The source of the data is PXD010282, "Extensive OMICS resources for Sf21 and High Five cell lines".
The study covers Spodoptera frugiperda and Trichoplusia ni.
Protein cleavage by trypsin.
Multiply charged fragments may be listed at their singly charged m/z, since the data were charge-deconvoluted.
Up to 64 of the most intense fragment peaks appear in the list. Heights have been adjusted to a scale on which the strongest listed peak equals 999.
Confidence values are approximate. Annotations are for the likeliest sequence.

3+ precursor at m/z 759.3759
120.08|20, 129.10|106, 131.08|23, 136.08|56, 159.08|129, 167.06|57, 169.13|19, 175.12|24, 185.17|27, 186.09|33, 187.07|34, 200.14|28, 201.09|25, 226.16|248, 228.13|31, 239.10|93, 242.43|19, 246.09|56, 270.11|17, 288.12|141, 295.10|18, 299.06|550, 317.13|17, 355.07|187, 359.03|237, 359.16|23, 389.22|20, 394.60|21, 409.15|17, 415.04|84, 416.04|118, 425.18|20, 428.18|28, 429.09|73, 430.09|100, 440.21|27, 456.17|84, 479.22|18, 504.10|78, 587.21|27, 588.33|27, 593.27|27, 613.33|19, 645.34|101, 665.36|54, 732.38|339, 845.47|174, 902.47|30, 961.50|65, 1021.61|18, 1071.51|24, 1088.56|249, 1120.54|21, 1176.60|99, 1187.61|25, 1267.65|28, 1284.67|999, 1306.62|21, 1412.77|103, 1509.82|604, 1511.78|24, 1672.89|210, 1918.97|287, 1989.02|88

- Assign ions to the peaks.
  175.12 = y1, 588.33 = y4, 645.34 = y5, 732.38 = y6, 845.47 = y7, 1088.56 = y9, 1187.61 = y10, 1284.67 = y11, 1412.77 = y12, 1509.82 = y13, 1672.89 = y14, 902.47 = y15++, 1989.02 = y17, 159.08 = b2, 288.12 = b3, 359.16 = b4, 1267.65 = y11-NH3, 270.11 = b3-H2O, 456.17 = b5-NH3, 587.21 = b6-NH3, 131.08 = a2, 186.09 = int AN, 187.07 = int GE, 200.14 = int VQ-CO, 201.09 = int EA, 226.16 = int PK, 228.13 = int VQ, 246.09 = int NM, 317.13 = int ANM, 389.22 = int YPK, 409.15 = int NMY, 440.21 = int PVQD, 665.36 = int PKPVQD, 136.08 = imm Y

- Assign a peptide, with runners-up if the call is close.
  TGEANMYPKPVQDLSGWNIR - near certain, 99%